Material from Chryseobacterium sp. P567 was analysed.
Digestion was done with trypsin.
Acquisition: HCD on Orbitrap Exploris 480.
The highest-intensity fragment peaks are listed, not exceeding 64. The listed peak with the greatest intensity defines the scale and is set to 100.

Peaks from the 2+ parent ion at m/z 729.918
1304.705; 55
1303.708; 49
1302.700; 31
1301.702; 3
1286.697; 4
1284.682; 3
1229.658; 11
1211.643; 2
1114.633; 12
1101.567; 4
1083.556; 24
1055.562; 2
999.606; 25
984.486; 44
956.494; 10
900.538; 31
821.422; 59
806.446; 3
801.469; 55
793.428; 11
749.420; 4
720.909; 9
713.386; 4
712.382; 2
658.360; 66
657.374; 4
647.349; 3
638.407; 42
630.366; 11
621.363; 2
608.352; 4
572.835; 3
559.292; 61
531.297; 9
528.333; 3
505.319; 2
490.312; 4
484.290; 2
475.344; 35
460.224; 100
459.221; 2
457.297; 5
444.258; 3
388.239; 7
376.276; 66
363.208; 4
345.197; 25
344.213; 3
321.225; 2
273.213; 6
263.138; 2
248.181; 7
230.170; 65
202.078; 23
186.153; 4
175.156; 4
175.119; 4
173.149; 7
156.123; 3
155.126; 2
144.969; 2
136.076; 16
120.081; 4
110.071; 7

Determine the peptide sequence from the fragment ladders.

Charge 2+ and m/z 729.918 put the neutral mass of the precursor at 1457.821 Da.

y ladder as read from the C-terminus, with water plus a proton (19.018) as the base:
y1 376.276: +357.258 = K(+229.16)
y2 475.344: +99.068 = V
y3 638.407: +163.063 = Y
y4 801.469: +163.062 = Y
y5 900.538: +99.069 = V
y6 999.606: +99.068 = V
y7 1114.633: +115.027 = D
From the end of the y ladder to the whole peptide (MH+): 344.20 = a mass that would fit D, after taking off the terminal +229.16

b ions, from the N-terminus, starting at a proton (1.007):
b1 345.197: +344.190 = a mass that would fit D, after taking off the terminal +229.16
b2 460.224: +115.027 = D
b3 559.292: +99.068 = V
b4 658.360: +99.068 = V
b5 821.422: +163.062 = Y
b6 984.486: +163.064 = Y
b7 1083.556: +99.070 = V
MH+ - H2O - last b ion: 357.26 = K(+229.16)

Sequence with mass gaps: (344.190 Da)DVVYYVK[TMT6plex].

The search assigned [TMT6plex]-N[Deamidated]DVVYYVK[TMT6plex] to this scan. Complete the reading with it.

344.190 Da is [TMT6plex]-N[Deamidated], whose residues add up to 344.190.
Peptide mass: 1457.817 Da (calculated).

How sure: 0.99
Assigned peaks: b2 = 460.224, y1 = 376.276, b4 = 658.360, intact tag = 230.170, b3 = 559.292, b5 = 821.422, y4 = 801.469, b6 = 984.486, y3 = 638.407, y2 = 475.344, y5 = 900.538, y6 = 999.606, b1 = 345.197, b7 = 1083.556, Y immonium = 136.076, y7 = 1114.633, a4 = 630.366, a5 = 793.428, a6 = 956.494, precursor-18(2+) = 720.909, a3 = 531.297, internal VY = 263.138, a7 = 1055.562